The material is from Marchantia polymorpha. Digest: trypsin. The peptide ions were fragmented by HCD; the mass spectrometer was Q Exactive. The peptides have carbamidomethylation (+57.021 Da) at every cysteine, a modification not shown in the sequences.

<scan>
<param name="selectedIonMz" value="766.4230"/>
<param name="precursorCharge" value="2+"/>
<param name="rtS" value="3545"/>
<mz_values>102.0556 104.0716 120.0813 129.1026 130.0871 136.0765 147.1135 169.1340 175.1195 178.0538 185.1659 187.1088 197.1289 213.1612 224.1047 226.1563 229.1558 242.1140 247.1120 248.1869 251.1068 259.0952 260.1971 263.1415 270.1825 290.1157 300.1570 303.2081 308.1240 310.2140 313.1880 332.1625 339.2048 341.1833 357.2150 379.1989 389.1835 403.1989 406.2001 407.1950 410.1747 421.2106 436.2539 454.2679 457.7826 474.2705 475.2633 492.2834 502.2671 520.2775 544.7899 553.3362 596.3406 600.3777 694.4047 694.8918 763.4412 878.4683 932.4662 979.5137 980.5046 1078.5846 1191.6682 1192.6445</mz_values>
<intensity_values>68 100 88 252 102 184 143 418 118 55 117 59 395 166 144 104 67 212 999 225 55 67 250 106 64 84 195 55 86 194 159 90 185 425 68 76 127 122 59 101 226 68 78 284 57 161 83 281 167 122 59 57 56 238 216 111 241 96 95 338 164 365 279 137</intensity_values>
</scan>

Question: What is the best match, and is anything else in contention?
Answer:
#1 GSPVIVTDYPKDIK, probability 0.99

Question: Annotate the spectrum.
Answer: y1+ 147.1135, y2+ 260.1971, y5+ 600.3777, y6+ 763.4412, y7+ 878.4683, y8+ 979.5137, y9+ 1078.5846, y10+ 1191.6682, y10++ 596.3406, y12++ 694.4047, b3+ 242.1140, b4+ 341.1833, b5+ 454.2679, b6+ 553.3362, b9+ 932.4662, y1-H2O+ 129.1026, y1-NH3+ 130.0871, y3-H2O+ 357.2150, b3-H2O+ 224.1047, b5-H2O+ 436.2539, a4+ 313.1880, internal-PVI 310.2140, Y immonium 136.0765

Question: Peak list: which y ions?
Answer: y1, y2, y5, y6, y7, y8, y9, y10 and y12.

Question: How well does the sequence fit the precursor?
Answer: The error is +1.4 ppm, given a calculated m/z of 766.4220.

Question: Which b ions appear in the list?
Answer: b3, b4, b5, b6 and b9.